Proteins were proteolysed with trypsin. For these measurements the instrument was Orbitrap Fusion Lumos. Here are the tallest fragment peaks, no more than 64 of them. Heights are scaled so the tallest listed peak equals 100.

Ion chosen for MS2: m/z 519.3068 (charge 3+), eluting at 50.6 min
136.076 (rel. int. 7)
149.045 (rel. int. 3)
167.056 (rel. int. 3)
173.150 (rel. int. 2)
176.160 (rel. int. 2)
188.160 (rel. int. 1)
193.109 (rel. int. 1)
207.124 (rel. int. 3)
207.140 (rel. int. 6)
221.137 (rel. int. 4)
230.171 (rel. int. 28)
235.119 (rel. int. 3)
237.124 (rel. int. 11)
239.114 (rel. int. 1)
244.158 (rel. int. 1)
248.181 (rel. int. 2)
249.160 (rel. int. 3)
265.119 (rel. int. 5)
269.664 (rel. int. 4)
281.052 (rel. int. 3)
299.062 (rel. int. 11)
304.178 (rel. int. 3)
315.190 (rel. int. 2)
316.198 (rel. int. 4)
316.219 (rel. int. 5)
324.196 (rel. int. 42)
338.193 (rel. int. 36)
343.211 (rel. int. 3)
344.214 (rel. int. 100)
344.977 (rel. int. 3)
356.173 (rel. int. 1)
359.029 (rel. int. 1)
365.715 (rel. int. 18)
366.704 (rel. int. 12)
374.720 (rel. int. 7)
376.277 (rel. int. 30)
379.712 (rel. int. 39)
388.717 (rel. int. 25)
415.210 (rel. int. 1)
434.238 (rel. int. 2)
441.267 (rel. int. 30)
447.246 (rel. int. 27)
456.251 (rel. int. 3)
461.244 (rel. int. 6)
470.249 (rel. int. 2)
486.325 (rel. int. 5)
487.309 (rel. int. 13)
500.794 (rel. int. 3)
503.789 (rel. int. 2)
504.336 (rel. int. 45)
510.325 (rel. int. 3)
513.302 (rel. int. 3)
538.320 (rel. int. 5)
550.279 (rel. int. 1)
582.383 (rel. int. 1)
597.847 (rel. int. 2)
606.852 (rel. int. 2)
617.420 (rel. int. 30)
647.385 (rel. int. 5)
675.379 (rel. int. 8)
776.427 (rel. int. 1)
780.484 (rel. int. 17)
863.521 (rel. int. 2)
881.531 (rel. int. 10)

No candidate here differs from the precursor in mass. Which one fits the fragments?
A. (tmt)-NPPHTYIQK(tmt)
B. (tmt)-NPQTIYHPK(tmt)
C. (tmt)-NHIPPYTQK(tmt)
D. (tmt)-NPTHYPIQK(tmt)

Answer: A
The number of matched b and y ions is 14 for A, 4 for B, 5 for C and 7 for D.

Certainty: firm
Identified fragments: 136.076 is imm(Y), 207.124 is int(PH-CO), 230.171 is intact tag, 235.119 is int(PH), 237.124 is int(TY-CO), 239.114 is int(HT), 244.158 is y2-NH3²⁺, 265.119 is int(TY), 316.219 is a1, 338.193 is b4²⁺, 344.214 is b1, 376.277 is y1, 379.712 is b5-H2O²⁺, 388.717 is b5²⁺, 441.267 is b2, 461.244 is b6-H2O²⁺, 470.249 is b6²⁺, 486.325 is y2-H2O, 487.309 is y2-NH3, 500.794 is y6-H2O²⁺, 504.336 is y2, 510.325 is a3, 513.302 is precursor-H2O³⁺, 538.320 is b3, 597.847 is y8-H2O²⁺, 606.852 is y8²⁺, 617.420 is y3, 647.385 is a4, 675.379 is b4, 776.427 is b5, 780.484 is y4, 863.521 is y5-H2O, 881.531 is y5